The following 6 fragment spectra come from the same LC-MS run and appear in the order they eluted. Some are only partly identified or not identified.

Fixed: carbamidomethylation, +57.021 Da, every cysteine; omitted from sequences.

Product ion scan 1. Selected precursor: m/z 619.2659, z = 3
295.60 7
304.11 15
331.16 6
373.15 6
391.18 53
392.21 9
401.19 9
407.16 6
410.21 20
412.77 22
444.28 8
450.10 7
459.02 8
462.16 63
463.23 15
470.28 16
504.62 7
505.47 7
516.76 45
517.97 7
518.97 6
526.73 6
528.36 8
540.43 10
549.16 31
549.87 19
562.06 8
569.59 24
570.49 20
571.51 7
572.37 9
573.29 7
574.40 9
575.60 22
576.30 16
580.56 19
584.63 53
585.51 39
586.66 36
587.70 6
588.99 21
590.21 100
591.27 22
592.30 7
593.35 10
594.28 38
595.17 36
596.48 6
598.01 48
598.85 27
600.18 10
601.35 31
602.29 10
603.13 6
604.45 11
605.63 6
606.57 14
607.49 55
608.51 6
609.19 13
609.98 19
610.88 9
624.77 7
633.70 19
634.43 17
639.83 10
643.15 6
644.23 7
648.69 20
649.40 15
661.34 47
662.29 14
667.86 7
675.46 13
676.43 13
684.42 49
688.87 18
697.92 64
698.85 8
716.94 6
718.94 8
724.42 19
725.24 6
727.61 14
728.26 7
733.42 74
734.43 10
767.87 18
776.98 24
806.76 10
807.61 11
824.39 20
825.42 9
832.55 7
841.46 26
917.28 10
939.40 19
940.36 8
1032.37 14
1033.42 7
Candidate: SHSLPN[+0.9840]S[+79.9663]LDYAQASER (very likely, 90%)
Protein: Regulator of microtubule dynamics protein 3 (Rmdn3, Q3UJU9) | Residues: 44-59
Matched peaks:
y2 304.11
y6 2+ 331.16
y3-H2O 373.15
y3 391.18
y3 13C 392.21
b4-H2O 407.16
b8-H3PO4 2+ 410.21
y4-H2O 444.28
y4 462.16
y4 13C 463.23
y8 2+ 470.28
b9 2+ 516.76
y9 2+ 526.73
b10-H3PO4 2+ 549.16
y5 590.21
y5 13C 591.27
b10 2+ 598.01
b11 2+ 633.70
y6-NH3 644.23
y6 661.34
y6 13C 662.29
b13-H3PO4 2+ 684.42
b12 2+ 697.92
b13 2+ 733.42
b14 2+ 776.98
y7 824.39
y7 13C 825.42
b15 2+ 841.46
b8 917.28
y8 939.40
y8 13C 940.36
b9 1032.37
b9 13C 1033.42

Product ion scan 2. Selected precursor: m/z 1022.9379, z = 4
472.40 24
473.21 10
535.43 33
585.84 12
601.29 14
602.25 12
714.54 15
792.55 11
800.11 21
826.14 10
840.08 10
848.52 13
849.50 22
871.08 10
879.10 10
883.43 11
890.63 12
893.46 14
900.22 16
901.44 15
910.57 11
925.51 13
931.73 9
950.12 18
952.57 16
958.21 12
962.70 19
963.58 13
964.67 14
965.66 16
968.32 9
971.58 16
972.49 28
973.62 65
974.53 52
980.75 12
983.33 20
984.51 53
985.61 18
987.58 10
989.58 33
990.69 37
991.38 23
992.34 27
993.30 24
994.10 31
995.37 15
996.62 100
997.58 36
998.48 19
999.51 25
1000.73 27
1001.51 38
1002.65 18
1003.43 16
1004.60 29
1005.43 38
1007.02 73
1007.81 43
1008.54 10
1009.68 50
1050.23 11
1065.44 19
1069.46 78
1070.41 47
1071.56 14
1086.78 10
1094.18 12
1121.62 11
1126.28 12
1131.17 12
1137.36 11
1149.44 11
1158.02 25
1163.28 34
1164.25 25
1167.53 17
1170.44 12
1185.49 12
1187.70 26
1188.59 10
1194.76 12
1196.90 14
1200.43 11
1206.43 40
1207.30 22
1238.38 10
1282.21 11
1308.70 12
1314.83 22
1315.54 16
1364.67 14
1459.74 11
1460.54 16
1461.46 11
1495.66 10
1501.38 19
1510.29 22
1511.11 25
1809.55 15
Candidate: ETEVS[+79.9663]KGSAESPDEGITTTEGEGECEQTPEELEPVEK via the M+1 peak (long shot, 30%); or ETEVSKGSAES[+79.9663]PDEGITTTEGEGECEQTPEELEPVEK via the M+1 peak (long shot, 25%); or ETEVSKGS[+79.9663]AESPDEGITTTEGEGECEQTPEELEPVEK via the M+1 peak (long shot, 25%); or ET[+79.9663]EVSKGSAESPDEGITTTEGEGECEQTPEELEPVEK via the M+1 peak (long shot, 15%)
The fragments leave the site open.
Protein: Microtubule-associated protein 1B (Map1b, P14873) | Residues: 878-914
Matched peaks, assuming the first:
y4 472.40
y4 13C 473.21
y9 2+ 535.43
y5 601.29
y6 or y12 2+ 714.54
b15 2+ 792.55
b16-H3PO4 2+ 800.11
b18 2+ 950.12
y8 972.49
b19 2+ 1000.73
y9 1069.46
y9 13C 1070.41
b22 2+ 1158.02
b11-H2O 1167.53
y10 1170.44
b11 1185.49
y21 2+ 1196.90
b27 2+ 1459.74
y27 2+ 1495.66
b28 2+ 1510.29

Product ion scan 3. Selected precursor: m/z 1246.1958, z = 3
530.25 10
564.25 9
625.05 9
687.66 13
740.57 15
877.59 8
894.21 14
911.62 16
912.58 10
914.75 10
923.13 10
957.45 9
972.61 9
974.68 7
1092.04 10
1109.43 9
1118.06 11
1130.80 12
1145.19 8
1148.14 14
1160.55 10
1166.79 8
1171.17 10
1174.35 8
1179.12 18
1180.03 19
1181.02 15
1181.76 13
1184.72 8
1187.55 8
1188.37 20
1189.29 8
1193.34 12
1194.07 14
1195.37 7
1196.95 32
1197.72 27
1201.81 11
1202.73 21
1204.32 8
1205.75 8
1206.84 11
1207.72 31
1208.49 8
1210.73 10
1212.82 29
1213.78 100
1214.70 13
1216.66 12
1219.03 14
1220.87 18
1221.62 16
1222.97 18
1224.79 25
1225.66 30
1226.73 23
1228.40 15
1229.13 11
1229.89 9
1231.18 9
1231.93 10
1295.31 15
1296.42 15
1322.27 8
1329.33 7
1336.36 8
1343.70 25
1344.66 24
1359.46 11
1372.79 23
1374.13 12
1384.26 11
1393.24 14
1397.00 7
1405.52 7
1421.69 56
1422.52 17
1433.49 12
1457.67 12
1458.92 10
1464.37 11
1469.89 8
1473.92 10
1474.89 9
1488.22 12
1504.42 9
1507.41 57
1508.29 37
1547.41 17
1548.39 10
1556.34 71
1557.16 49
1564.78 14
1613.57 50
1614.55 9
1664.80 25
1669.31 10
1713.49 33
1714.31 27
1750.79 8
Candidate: YM[+15.9949]AENPTAGVVQ[+0.9840]EEEEDNLEYDS[+79.9663]DGNPIAPSKK (long shot, 35%); or YM[+15.9949]AENPTAGVVQEEEEDNLEYDS[+79.9663]DGN[+0.9840]PIAPSKK (long shot, 20%); or YM[+15.9949]AENPTAGVVQEEEEDN[+0.9840]LEYDS[+79.9663]DGNPIAPSKK (long shot, 20%); or YM[+15.9949]AEN[+0.9840]PTAGVVQEEEEDNLEYDS[+79.9663]DGNPIAPSKK (long shot, 10%)
Protein: ATP-dependent RNA helicase DDX42 (Ddx42, Q810A7) | Residues: 163-195
Matched peaks, assuming the first:
y5 530.25
b5 625.05
y7 740.57
y9 911.62
y9 13C 912.58
y16 2+ 914.75
y17-H3PO4 2+ 923.13
y12-H3PO4 1210.73
parent-H3PO4 3+ 1213.78
b25-H3PO4 2+ 1393.24
y26 2+ 1457.67
y28 2+ 1556.34
y29 2+ 1613.57
y15 or y31 2+ 1713.49

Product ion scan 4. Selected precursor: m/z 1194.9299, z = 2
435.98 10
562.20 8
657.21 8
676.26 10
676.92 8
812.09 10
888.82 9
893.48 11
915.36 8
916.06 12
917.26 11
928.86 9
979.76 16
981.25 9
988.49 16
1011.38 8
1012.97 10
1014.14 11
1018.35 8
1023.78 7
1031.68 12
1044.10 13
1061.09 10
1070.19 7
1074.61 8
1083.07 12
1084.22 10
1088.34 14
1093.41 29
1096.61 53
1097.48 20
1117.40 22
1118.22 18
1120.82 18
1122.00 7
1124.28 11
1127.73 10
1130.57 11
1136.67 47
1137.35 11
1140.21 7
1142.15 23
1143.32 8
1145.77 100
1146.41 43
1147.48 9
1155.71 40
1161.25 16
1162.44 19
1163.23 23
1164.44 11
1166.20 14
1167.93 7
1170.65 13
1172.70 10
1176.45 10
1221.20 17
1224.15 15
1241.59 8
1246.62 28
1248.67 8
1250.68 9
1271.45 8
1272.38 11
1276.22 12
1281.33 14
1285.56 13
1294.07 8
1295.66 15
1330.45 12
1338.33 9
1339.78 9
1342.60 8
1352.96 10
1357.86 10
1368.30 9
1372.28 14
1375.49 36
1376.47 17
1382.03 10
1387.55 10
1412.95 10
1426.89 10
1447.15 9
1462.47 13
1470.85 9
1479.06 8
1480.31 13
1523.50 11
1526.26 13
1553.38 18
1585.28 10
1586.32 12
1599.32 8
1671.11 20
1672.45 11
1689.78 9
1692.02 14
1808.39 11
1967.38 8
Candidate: FVEWLQNAEEESES[+79.9663]EGEES[+79.9663] via the M+1 peak (long shot, 35%); or FVEWLQNAEEES[+79.9663]ES[+79.9663]EGEES via the M+1 peak (long shot, 30%); or FVEWLQNAEEES[+79.9663]ESEGEES[+79.9663] via the M+1 peak (long shot, 15%)
The fragments leave the site open.
Matched peaks, assuming the first:
b4 562.20
b5-H2O 657.21
b8 988.49
b9 1117.40
b9 13C 1118.22
y9 1142.15
y9 13C 1143.32
parent-H3PO4 2+ 1145.77
b10 1246.62
b11 1375.49
b11 13C 1376.47
b12 1462.47
y13 1585.28
y13 13C 1586.32

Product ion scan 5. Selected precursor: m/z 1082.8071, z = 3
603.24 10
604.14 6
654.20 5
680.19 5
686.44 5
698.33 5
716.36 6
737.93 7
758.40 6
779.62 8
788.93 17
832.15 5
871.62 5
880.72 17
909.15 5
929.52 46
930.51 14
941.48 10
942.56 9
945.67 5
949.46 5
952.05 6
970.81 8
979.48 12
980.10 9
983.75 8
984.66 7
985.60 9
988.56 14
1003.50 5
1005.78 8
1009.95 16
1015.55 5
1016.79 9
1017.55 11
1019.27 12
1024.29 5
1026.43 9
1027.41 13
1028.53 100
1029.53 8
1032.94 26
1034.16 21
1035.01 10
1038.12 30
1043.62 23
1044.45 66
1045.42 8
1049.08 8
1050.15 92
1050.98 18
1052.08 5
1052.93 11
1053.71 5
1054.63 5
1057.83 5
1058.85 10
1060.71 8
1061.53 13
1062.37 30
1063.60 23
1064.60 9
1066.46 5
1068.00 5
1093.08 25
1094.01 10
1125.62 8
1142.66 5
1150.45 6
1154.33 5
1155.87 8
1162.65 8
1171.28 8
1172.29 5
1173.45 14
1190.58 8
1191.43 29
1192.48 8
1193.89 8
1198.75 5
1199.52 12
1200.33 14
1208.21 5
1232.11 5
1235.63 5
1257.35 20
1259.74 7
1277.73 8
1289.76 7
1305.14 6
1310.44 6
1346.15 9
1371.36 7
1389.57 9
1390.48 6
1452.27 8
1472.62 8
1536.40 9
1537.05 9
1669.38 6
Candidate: DTSSNDIN[+0.9840]GGVEPTPSTVS[+79.9663]T[+79.9663]PSPSADLLGLR via the M+1 peak (toss-up, 55%); or DTSSN[+0.9840]DINGGVEPTPSTVS[+79.9663]T[+79.9663]PSPSADLLGLR via the M+1 peak (long shot, 30%)
Protein: AP-2 complex subunit alpha-1 (Ap2a1, P17426) | Residues: 634-664
Matched peaks, assuming the first:
b6-NH3 603.24
y6 686.44
b7-NH3 716.36
y16-H3PO4 2+ 832.15
y17-H3PO4 2+ or y16 2+ 880.72
y17 2+ 929.52
y9 941.48
y18 2+ 980.10
y10 1028.53
y10 13C 1029.53
b11-NH3 or y20-H3PO4 2+ 1044.45
parent-H3PO4 3+ 1050.15
b11 1061.53
y20 2+ 1093.08
y11 1125.62
y21 2+ 1142.66
y22 2+ 1171.28
b12-NH3 1173.45
b12 1190.58
y23 2+ 1199.52
y24-H3PO4 2+ 1208.21
y24 2+ 1257.35
b30 2+ 1536.40

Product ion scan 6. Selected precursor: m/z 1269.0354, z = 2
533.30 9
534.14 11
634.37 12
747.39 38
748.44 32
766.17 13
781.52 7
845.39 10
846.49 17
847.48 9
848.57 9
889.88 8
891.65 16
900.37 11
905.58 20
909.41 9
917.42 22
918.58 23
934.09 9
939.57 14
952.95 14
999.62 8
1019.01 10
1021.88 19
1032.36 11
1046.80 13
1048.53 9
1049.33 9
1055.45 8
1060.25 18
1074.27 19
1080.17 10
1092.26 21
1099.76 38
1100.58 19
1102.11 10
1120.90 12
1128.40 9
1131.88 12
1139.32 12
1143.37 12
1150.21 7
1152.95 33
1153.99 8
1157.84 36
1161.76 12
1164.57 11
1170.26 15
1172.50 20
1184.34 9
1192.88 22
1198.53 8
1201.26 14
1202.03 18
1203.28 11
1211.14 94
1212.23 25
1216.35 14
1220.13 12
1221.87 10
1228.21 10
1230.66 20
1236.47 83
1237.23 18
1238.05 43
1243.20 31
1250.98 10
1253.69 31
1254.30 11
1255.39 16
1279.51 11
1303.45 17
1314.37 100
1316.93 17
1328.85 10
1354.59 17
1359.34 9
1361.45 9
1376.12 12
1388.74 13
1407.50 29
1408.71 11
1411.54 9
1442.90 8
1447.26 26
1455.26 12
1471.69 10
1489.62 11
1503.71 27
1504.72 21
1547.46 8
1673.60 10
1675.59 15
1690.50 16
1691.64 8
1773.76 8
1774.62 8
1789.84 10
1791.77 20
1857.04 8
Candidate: YVEDTDGSS[+79.9663]PEDLMAVLTGAEEK via the M+1 peak (likely, 65%); or YVEDTDGS[+79.9663]SPEDLMAVLTGAEEK via the M+1 peak (long shot, 20%)
The fragments leave the site open.
Protein: Reticulon-3 (Rtn3, Q9ES97) | Residues: 589-611
Matched peaks, assuming the first:
y5 533.30
y6 634.37
y7 747.39
y8 846.49
y8 13C 847.48
y9 917.42
y10 1048.53
y11 1161.76
b15 1690.50
b16 1789.84

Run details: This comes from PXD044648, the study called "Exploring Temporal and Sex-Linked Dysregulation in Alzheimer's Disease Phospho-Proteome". The specimen is from Mus musculus. Conditions of this sample: material: hippocampus; time: 9 months of age; extract: TiO2-enriched phosphopeptides. Digest: trypsin. Mass spectrometer LTQ Orbitrap Elite, fragmentation CID. Low-resolution MS/MS; allow 0.5 m/z on fragment masses.